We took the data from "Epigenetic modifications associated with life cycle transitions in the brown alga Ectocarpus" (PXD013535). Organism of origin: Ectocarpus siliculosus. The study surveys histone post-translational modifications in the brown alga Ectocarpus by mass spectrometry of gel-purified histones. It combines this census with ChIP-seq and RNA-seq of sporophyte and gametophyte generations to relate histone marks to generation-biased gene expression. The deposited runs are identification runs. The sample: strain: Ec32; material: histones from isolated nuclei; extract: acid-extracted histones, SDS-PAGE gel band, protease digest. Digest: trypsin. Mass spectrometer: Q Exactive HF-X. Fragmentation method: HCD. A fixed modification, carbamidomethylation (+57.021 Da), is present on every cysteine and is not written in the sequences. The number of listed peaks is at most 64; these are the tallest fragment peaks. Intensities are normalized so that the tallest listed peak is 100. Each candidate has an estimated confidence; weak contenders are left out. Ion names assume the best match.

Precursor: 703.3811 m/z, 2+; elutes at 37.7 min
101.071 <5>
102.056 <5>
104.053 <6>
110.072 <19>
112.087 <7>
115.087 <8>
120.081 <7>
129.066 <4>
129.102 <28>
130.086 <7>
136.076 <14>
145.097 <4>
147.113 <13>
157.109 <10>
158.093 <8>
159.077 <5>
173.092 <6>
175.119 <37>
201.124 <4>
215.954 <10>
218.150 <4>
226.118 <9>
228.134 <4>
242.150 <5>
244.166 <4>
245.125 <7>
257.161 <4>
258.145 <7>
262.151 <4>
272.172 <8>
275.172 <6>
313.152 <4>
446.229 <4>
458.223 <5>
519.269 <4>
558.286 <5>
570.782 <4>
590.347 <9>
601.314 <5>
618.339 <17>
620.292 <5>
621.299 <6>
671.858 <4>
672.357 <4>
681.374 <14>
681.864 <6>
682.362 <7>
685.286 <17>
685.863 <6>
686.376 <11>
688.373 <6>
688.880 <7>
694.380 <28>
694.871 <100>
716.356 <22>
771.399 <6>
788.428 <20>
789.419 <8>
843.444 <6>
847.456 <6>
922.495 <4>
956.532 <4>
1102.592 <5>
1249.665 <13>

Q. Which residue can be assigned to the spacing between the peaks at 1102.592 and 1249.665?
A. The step is 147.073; phenylalanine (F) has residue mass 147.068 and matches it.

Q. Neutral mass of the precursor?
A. From (m/z − 1.00728) × 2 we get 1404.748 Da.

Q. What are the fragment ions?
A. y1 = 175.119; y2 = 262.151; y7 = 788.428; y10 = 1102.592; y11 = 1249.665; b4 = 519.269; b5 = 618.339; b7 = 843.444; b8 = 956.532; y1-H2O = 157.109; y1-NH3 = 158.093; y2-NH3 = 245.125; y7-NH3 = 771.399; b5-NH3 = 601.314; parent-H2O++ = 694.380; parent-NH3++ = 694.871; int(LS) = 201.124; int(PQ) = 226.118; int(QV) = 228.134; int(QL) = 242.150; Q immonium = 101.071; R-NH3 immonium = 112.087; F immonium = 120.081

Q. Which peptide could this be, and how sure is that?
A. RFSQVPQLSTSR (confidence 99%)

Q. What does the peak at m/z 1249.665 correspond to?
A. Peak m/z 1249.665 -> y11: the last 11 residues (FSQVPQLSTSR), charge 1+.

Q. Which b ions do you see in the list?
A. b4, b5, b7 and b8.